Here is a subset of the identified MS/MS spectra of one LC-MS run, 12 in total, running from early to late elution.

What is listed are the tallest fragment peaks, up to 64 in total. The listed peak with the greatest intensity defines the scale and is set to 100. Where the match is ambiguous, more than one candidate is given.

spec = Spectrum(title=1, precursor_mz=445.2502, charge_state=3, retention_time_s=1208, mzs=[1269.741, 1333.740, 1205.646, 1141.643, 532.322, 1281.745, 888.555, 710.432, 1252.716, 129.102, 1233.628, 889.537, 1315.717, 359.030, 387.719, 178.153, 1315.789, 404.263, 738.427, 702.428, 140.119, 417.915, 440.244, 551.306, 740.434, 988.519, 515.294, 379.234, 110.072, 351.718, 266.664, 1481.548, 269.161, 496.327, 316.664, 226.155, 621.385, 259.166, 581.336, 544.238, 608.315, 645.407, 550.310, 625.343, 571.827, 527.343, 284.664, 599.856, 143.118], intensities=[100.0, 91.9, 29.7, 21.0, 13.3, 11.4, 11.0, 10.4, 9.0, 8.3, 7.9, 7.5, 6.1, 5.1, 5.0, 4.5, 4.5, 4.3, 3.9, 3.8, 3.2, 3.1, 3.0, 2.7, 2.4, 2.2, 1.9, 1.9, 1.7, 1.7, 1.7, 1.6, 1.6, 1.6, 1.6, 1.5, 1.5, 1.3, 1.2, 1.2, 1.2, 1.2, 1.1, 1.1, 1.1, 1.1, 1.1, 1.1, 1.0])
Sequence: AM[Oxidation]RKEGIQTRK, probability 90%
Stretches of unproven order: A1-E5, T9-K11
Fragment matches:
m/z 129.10: y1-H2O
m/z 266.66: y4++
m/z 316.66: b5++
m/z 351.72: y6++
m/z 404.26: y3
m/z 515.29: y4-NH3
m/z 532.32: y4
m/z 625.34: b6-CH4SO
m/z 645.41: y5
m/z 702.43: y6
m/z 738.43: b7-CH4SO
m/z 1333.74: p

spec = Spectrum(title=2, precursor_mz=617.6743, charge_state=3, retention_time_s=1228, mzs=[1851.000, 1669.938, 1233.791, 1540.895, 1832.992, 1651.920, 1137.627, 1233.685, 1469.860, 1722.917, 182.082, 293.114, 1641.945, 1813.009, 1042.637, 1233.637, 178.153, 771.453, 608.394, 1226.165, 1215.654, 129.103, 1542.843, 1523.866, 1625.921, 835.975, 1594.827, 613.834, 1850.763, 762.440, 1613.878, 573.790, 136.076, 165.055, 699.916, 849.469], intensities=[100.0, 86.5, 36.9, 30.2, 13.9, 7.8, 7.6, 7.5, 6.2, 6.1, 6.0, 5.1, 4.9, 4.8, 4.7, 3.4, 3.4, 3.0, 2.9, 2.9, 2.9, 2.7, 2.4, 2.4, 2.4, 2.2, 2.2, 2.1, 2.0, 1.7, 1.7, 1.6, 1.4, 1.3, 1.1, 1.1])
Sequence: KKQRTKKNKEEAAEY, probability 90%
Stretches of unproven order: Q3-E11
Fragment matches:
m/z 129.10: b2++
m/z 136.08: Y immonium
m/z 182.08: y1
m/z 293.11: y2-H2O
m/z 699.92: b11++
m/z 762.44: b13-NH3++
m/z 1469.86: b12
m/z 1523.87: b13-NH3
m/z 1540.90: b13
m/z 1594.83: y13
m/z 1641.95: a14
m/z 1651.92: b14-H2O
m/z 1669.94: b14
m/z 1722.92: y14

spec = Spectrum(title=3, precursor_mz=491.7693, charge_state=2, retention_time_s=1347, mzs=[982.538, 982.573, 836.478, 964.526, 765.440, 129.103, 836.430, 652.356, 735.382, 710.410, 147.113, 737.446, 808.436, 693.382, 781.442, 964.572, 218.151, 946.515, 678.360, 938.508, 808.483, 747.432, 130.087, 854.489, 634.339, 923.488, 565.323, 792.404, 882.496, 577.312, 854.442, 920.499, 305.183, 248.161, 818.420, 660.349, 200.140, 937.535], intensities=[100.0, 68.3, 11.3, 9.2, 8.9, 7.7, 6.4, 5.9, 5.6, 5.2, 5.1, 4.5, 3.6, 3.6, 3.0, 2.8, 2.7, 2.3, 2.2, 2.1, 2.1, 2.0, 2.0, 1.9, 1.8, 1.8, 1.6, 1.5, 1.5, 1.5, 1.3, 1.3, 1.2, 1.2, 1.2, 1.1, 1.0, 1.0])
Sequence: RVYGTTGTK, probability 90%
Stretches of unproven order: R1-T5
Fragment matches:
m/z 129.10: y1-H2O
m/z 130.09: y1-NH3
m/z 147.11: y1
m/z 248.16: y2
m/z 305.18: y3
m/z 577.31: b5
m/z 660.35: b6-H2O
m/z 678.36: b6
m/z 735.38: b7
m/z 808.44: a8
m/z 818.42: b8-H2O
m/z 836.43: b8
m/z 982.54: p
Further peaks fit a co-eluting peptide: ALRSHSLAK/2 at m/z 491.79, with y2 218.15, b5 565.32, b6 652.36, b7 765.44, b8 836.48

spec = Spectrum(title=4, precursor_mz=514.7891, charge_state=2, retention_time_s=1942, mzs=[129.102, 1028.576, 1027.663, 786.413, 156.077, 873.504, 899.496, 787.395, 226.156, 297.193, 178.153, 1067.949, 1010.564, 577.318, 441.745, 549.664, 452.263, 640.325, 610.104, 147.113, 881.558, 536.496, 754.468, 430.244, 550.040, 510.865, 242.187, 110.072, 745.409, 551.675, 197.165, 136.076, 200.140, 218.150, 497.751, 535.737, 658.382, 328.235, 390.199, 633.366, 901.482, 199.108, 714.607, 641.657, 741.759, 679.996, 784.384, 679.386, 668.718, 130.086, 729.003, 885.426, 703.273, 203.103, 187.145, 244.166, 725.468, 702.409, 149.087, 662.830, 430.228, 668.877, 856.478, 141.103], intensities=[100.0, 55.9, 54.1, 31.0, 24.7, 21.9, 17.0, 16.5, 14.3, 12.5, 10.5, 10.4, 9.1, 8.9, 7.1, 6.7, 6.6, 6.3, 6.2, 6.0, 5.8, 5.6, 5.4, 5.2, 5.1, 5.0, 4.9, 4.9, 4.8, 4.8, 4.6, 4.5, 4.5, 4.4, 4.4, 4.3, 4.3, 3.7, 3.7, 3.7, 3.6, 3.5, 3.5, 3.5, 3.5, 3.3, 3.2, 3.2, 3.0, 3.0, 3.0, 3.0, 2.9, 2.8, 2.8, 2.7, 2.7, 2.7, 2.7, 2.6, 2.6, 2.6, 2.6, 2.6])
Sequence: KLFGMPAKH, probability 99%
Stretches of unproven order: K1-L2, G4-M5, P6-A7
Fragment matches:
m/z 110.07: H immonium
m/z 156.08: y1
m/z 242.19: b2
m/z 452.26: y4
m/z 577.32: b5
m/z 640.33: y6
m/z 745.41: b7
m/z 787.40: y7
m/z 856.48: b8-NH3
m/z 873.50: b8
m/z 1028.58: p

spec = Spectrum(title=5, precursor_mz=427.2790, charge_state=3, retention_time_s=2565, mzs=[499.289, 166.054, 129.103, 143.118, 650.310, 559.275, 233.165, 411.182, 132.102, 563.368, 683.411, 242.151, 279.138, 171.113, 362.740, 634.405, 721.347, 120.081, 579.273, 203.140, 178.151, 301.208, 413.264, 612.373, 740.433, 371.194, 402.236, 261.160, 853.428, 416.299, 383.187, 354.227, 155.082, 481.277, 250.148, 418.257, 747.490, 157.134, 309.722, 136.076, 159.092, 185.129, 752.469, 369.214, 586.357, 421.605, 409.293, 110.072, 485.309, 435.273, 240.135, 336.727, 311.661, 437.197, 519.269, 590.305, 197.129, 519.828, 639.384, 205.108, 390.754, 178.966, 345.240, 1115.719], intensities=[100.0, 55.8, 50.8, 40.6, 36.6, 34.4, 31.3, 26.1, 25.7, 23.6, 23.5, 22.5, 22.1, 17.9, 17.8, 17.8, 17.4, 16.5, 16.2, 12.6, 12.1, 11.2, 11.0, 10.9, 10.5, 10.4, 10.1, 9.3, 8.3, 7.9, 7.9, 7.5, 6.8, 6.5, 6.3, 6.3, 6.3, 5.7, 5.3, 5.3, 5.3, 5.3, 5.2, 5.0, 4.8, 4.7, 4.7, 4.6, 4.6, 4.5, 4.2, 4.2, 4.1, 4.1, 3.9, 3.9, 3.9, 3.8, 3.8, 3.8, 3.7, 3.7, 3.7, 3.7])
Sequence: KLKYLAFLRK, probability 90%
Stretches of unproven order: K1-L2, K3-Y4, L8-K10
Fragment matches:
m/z 120.08: F immonium
m/z 129.10: y1-H2O
m/z 136.08: Y immonium
m/z 416.30: y3
m/z 421.61: p-NH3+++
m/z 519.83: y8++
m/z 563.37: y4
m/z 634.41: y5
m/z 747.49: y6
m/z 1115.72: b9-H2O

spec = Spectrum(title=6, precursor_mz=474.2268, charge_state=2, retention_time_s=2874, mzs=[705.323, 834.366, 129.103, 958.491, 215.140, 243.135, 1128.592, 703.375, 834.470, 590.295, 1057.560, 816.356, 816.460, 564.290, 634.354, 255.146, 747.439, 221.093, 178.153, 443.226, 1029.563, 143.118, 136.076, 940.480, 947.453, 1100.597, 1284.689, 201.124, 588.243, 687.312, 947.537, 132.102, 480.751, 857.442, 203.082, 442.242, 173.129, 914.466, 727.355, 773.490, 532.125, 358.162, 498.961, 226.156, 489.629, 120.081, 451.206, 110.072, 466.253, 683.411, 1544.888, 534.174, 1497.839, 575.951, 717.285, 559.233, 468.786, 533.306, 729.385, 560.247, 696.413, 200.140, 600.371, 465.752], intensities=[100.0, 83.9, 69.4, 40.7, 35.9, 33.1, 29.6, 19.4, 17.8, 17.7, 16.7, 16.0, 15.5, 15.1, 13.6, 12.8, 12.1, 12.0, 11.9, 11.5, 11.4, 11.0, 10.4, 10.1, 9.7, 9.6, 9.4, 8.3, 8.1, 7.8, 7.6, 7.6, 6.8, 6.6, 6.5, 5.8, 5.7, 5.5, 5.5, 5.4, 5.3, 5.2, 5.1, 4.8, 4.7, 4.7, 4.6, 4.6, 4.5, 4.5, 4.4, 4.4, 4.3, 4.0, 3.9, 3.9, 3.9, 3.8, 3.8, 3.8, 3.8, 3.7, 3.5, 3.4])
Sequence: IEDFSTHV, probability 99%
Stretches of unproven order: S5-T6, H7-V8
Fragment matches:
m/z 110.07: H immonium
m/z 120.08: F immonium
m/z 215.14: a2
m/z 243.14: b2
m/z 255.15: y2
m/z 358.16: b3
m/z 443.23: y4
m/z 590.30: y5
m/z 687.31: y6-H2O
m/z 705.32: y6
m/z 816.36: y7-H2O
m/z 834.37: y7
m/z 947.45: p

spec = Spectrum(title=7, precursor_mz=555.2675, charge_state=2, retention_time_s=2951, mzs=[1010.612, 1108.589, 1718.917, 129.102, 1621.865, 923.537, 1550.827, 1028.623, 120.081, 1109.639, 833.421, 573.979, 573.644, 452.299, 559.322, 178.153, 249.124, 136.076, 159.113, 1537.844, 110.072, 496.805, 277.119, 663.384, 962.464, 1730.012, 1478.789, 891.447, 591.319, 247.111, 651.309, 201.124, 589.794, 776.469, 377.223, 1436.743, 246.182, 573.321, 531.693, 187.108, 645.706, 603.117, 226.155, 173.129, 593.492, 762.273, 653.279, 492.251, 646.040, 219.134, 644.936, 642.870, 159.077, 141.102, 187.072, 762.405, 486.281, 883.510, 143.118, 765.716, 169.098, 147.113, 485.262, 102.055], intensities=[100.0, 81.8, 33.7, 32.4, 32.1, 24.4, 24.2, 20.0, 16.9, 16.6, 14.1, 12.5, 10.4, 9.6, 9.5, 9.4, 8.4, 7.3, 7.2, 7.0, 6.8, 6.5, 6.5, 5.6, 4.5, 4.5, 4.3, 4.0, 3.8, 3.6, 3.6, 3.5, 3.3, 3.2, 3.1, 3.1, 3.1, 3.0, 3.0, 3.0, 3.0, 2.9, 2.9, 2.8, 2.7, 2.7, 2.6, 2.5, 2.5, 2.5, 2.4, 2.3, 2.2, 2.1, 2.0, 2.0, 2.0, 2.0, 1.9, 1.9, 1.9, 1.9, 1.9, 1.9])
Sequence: FENQVDMKV, probability 90%
Stretches of unproven order: N3-Q4, K8-V9
Fragment matches:
m/z 102.06: E immonium
m/z 120.08: F immonium
m/z 246.18: y2
m/z 249.12: a2
m/z 277.12: b2
m/z 377.22: y3
m/z 492.25: y4
m/z 591.32: y5
m/z 833.42: y7
m/z 962.46: y8

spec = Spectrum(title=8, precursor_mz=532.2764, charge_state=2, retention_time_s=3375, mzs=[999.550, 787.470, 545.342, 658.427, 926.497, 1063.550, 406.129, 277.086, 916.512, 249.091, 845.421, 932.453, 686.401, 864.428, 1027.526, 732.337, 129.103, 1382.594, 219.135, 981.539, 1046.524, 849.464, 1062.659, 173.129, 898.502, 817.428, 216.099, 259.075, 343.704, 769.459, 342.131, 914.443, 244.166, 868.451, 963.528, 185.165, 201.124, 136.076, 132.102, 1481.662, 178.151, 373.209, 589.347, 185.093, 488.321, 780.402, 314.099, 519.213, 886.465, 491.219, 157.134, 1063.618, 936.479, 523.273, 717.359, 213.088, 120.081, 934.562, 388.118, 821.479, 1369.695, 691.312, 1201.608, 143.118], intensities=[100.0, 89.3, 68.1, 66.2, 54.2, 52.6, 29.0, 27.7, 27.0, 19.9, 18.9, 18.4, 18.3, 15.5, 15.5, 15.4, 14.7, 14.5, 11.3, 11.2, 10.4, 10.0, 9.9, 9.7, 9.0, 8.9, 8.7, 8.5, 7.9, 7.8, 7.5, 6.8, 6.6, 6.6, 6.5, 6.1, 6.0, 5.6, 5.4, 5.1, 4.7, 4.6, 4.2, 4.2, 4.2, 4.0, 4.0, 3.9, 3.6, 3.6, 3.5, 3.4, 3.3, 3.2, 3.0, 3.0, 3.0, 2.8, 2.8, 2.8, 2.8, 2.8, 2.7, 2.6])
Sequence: M[Oxidation]EEIGRISI, probability 99%
Stretches of unproven order: none
Fragment matches:
m/z 132.10: y1
m/z 201.12: y2-H2O
m/z 213.09: b2-CH4SO
m/z 219.14: y2
m/z 249.09: a2
m/z 259.08: b2-H2O
m/z 277.09: b2
m/z 342.13: b3-CH4SO
m/z 388.12: b3-H2O
m/z 406.13: b3
m/z 488.32: y4
m/z 491.22: a4
m/z 519.21: b4
m/z 523.27: p-H2O++
m/z 545.34: y5
m/z 658.43: y6
m/z 732.34: b6
m/z 769.46: y7-H2O
m/z 787.47: y7
m/z 817.43: a7
m/z 845.42: b7
m/z 868.45: b8-CH4SO
m/z 898.50: y8-H2O
m/z 914.44: b8-H2O
m/z 916.51: y8
m/z 932.45: b8
m/z 1063.55: p

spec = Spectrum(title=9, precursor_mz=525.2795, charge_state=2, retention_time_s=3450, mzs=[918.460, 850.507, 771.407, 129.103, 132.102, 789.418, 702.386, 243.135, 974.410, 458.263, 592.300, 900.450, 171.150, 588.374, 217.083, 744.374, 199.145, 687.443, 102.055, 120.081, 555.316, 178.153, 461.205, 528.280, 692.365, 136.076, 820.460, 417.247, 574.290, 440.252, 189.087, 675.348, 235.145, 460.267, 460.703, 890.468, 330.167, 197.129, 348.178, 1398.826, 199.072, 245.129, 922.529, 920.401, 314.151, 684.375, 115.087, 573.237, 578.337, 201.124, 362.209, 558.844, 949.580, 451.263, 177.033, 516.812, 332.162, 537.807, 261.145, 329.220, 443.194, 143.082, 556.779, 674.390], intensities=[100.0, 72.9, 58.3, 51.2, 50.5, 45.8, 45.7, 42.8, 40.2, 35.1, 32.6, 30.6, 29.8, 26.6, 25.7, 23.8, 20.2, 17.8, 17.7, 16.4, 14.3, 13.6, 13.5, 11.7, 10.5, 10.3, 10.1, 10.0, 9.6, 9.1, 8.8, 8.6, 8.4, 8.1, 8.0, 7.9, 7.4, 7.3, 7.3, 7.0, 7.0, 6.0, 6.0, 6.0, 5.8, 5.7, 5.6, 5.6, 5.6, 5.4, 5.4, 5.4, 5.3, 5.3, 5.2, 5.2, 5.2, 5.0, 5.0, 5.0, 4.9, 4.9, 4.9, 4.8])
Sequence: KTVEPFSEL, probability 99%
Stretches of unproven order: K1-V3
Fragment matches:
m/z 102.06: E immonium
m/z 120.08: F immonium
m/z 132.10: y1
m/z 189.09: internal SE-CO
m/z 199.07: internal SE-H2O
m/z 201.12: internal TV
m/z 217.08: internal SE
m/z 243.14: y2-H2O
m/z 245.13: internal PF
m/z 261.15: y2
m/z 314.15: internal PFS-H2O
m/z 329.22: b3
m/z 330.17: y3-H2O
m/z 332.16: internal PFS
m/z 348.18: y3
m/z 440.25: b4-H2O
m/z 458.26: b4
m/z 461.21: internal EPFS
m/z 555.32: b5
m/z 574.29: y5-H2O
m/z 592.30: y5
m/z 674.39: a6
m/z 684.38: b6-H2O
m/z 702.39: b6
m/z 771.41: b7-H2O
m/z 789.42: b7
m/z 890.47: a8
m/z 900.45: b8-H2O
m/z 918.46: b8

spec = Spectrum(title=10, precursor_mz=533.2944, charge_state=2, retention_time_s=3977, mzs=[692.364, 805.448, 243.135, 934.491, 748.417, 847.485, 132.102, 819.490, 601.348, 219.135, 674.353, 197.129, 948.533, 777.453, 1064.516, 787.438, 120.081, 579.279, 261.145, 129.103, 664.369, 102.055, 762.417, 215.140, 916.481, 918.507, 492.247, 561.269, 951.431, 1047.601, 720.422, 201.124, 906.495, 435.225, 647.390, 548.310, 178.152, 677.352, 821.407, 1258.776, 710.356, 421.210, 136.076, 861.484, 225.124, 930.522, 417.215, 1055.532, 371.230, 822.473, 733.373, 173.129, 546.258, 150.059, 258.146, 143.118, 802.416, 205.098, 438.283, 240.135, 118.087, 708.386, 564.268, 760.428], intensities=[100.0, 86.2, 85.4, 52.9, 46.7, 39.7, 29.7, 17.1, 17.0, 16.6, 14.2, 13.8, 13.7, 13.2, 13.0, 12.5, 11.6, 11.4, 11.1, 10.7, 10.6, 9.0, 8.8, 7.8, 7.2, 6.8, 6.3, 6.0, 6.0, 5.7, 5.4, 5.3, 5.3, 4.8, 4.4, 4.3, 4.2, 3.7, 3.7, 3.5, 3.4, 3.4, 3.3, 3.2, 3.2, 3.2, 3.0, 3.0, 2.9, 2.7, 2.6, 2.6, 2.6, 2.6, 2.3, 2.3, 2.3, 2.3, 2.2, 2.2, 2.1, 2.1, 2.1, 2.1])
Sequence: KEYASLIEL, probability 99%
Stretches of unproven order: K1-E2
Fragment matches:
m/z 102.06: E immonium
m/z 132.10: y1
m/z 136.08: Y immonium
m/z 173.13: internal SL-CO
m/z 201.12: internal SL
m/z 240.14: b2-H2O
m/z 243.14: y2-H2O
m/z 258.15: b2
m/z 261.15: y2
m/z 421.21: b3
m/z 435.23: internal YASL
m/z 492.25: b4
m/z 561.27: b5-H2O
m/z 579.28: b5
m/z 664.37: a6
m/z 674.35: b6-H2O
m/z 692.36: b6
m/z 777.45: a7
m/z 787.44: b7-H2O
m/z 805.45: b7
m/z 906.50: a8
m/z 916.48: b8-H2O
m/z 934.49: b8

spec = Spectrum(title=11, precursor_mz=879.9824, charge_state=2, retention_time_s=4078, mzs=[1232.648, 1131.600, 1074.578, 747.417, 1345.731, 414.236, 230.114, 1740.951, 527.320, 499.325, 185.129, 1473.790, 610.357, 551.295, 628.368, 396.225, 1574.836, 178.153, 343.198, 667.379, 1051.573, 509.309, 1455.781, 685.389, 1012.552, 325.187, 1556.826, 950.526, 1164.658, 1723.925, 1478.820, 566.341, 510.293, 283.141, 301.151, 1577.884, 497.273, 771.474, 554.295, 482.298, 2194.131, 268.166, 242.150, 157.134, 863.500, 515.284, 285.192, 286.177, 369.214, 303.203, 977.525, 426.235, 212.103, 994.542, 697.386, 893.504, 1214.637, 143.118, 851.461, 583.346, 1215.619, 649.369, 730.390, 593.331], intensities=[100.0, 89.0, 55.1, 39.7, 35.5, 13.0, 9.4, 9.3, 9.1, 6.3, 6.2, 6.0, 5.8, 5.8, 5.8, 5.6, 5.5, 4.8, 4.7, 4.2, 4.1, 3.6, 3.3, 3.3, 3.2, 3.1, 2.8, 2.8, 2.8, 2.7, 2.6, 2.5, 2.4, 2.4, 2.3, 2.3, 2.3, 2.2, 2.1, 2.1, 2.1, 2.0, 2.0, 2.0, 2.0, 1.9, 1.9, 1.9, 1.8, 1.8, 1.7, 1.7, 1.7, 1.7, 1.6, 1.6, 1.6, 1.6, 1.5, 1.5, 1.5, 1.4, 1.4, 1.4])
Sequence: LATQLTGPVMPVRNVY, probability 99%
Stretches of unproven order: L1-A2, V9-M10, P11-V12, R13-N14
Fragment matches:
m/z 157.13: a2
m/z 185.13: b2
m/z 212.10: internal TQ-H2O
m/z 230.11: internal TQ
m/z 242.15: internal QL
m/z 268.17: b3-H2O
m/z 283.14: internal ATQ-H2O
m/z 286.18: b3
m/z 301.15: internal ATQ
m/z 325.19: internal TQL-H2O
m/z 343.20: internal TQL
m/z 369.21: internal LTGP
m/z 396.23: b4-H2O
m/z 414.24: b4
m/z 499.33: a5
m/z 509.31: b5-H2O
m/z 510.29: b5-NH3
m/z 527.32: b5
m/z 551.30: y4
m/z 566.34: internal PVRNV
m/z 610.36: b6-H2O
m/z 628.37: b6
m/z 667.38: b7-H2O
m/z 685.39: b7
m/z 730.39: y6-NH3
m/z 747.42: y6
m/z 863.50: b9-H2O
m/z 977.53: y8
m/z 994.54: b10-H2O
m/z 1012.55: b10
m/z 1074.58: y9
m/z 1131.60: y10
m/z 1214.64: y11-H2O
m/z 1215.62: y11-NH3
m/z 1232.65: y11
m/z 1345.73: y12
m/z 1455.78: y13-H2O
m/z 1473.79: y13
m/z 1478.82: b14
m/z 1556.83: y14-H2O
m/z 1574.84: y14
m/z 1577.88: b15

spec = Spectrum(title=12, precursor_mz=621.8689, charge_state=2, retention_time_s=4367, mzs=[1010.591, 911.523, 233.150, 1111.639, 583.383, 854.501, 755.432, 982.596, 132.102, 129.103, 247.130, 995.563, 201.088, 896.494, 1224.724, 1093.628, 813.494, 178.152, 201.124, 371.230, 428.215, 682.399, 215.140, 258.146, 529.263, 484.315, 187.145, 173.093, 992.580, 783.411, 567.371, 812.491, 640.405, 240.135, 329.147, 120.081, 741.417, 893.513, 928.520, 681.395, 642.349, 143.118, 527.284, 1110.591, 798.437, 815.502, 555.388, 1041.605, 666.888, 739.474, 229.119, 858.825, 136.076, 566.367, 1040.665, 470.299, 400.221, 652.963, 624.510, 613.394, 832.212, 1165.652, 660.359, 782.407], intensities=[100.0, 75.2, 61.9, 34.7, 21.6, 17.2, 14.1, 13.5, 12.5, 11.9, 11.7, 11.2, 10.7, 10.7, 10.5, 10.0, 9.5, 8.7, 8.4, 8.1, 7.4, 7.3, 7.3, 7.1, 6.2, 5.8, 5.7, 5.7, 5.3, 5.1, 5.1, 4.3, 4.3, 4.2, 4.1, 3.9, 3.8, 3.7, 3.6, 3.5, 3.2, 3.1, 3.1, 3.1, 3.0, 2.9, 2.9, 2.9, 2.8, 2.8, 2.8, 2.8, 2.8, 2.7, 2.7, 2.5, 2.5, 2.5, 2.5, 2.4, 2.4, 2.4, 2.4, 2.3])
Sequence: KEILVGDVGVTI, probability 99%
Stretches of unproven order: K1-E2
Fragment matches:
m/z 132.10: y1
m/z 201.12: internal VT
m/z 215.14: y2-H2O
m/z 233.15: y2
m/z 240.14: b2-H2O
m/z 258.15: b2
m/z 329.15: internal GDVG
m/z 371.23: b3
m/z 470.30: y5-H2O
m/z 484.32: b4
m/z 555.39: a5
m/z 583.38: b5
m/z 640.41: b6
m/z 642.35: y7-H2O
m/z 660.36: y7
m/z 741.42: y8-H2O
m/z 755.43: b7
m/z 854.50: b8
m/z 893.51: b9-H2O
m/z 911.52: b9
m/z 982.60: a10
m/z 992.58: b10-H2O
m/z 1010.59: b10
m/z 1093.63: b11-H2O
m/z 1111.64: b11

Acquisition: The sample material stems from Homo sapiens. Recorded for this sample: strain: ECN90 beta-cell line; material: pancreatic beta cells; treatment: interferon-alpha; fraction: odd HPLC fractions pool. The peptides went into the measurement without being digested by a protease. Acquisition was done on Q Exactive HF.